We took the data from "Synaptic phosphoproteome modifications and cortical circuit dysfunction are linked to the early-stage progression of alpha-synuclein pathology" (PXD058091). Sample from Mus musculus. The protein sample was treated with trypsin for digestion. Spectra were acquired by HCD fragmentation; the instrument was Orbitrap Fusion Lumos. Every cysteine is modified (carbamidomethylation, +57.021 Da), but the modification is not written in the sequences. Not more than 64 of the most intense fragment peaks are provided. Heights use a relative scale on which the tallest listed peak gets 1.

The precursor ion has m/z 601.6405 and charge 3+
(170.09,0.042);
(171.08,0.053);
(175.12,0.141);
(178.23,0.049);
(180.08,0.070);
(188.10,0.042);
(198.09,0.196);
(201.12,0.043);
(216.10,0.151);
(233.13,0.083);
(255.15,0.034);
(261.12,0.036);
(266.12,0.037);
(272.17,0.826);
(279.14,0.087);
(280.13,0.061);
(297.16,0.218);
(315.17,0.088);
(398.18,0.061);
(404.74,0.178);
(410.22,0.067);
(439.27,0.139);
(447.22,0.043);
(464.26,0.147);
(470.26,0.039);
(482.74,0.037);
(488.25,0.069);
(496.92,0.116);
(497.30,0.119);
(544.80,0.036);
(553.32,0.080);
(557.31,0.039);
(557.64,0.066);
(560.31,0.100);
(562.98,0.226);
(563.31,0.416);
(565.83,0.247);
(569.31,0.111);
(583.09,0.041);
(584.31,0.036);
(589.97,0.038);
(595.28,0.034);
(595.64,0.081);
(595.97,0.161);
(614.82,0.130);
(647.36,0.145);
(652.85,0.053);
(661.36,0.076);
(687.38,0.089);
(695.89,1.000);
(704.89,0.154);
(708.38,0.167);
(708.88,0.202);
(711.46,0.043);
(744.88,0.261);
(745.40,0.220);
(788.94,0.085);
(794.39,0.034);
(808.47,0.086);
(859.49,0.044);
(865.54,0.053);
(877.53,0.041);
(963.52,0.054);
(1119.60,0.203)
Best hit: QSVPYHQAALLRS(+79.97)PR
How sure: 0.99
Other candidates: none
Modified residues: phosphorylation on S13; Formula: C76H124N25O24P; Error: +0.4 ppm; Cleavages seen: 7 of 14; Precursor neutral mass: 1801.900 Da; Residues the ladder does not order: Q1-S2, P4-Y5, H6-Q7, A8-L11, R12-S13
Fragment annotation:
(170.09,0.042) (?);
(171.08,0.053) (?);
(175.12,0.141) (y1);
(178.23,0.049) (?);
(180.08,0.070) (?);
(188.10,0.042) (a2);
(198.09,0.196) (b2-H2O);
(201.12,0.043) (?);
(216.10,0.151) (b2);
(233.13,0.083) (int. PY-CO);
(255.15,0.034) (y2-NH3);
(261.12,0.036) (int. PY);
(266.12,0.037) (int. HQ);
(272.17,0.826) (y2);
(279.14,0.087) (?);
(280.13,0.061) (?);
(297.16,0.218) (b3-H2O);
(315.17,0.088) (b3);
(398.18,0.061) (int. PYH);
(404.74,0.178) (?);
(410.22,0.067) (?);
(439.27,0.139) (?);
(447.22,0.043) (b8-H2O^2+);
(464.26,0.147) (?);
(470.26,0.039) (?);
(482.74,0.037) (b9-H2O^2+);
(488.25,0.069) (?);
(496.92,0.116) (y12^3+);
(497.30,0.119) (y4-H3PO4);
(544.80,0.036) (?);
(553.32,0.080) (?);
(557.31,0.039) (?);
(557.64,0.066) (?);
(560.31,0.100) (?);
(562.98,0.226) (?);
(563.31,0.416) (?);
(565.83,0.247) (y10-H3PO4^2+);
(569.31,0.111) (?);
(583.09,0.041) (?);
(584.31,0.036) (?);
(589.97,0.038) (?);
(595.28,0.034) (y4);
(595.64,0.081) (precursor-H2O^3+);
(595.97,0.161) (precursor-NH3^3+);
(614.82,0.130) (y10^2+);
(647.36,0.145) (y11-H3PO4^2+);
(652.85,0.053) (?);
(661.36,0.076) (?);
(687.38,0.089) (?);
(695.89,1.000) (y12-H3PO4^2+);
(704.89,0.154) (?);
(708.38,0.167) (?);
(708.88,0.202) (?);
(711.46,0.043) (?);
(744.88,0.261) (y12^2+);
(745.40,0.220) (?);
(788.94,0.085) (y14-H3PO4^2+);
(794.39,0.034) (?);
(808.47,0.086) (?);
(859.49,0.044) (?);
(865.54,0.053) (y8-H3PO4);
(877.53,0.041) (?);
(963.52,0.054) (y8);
(1119.60,0.203) (?)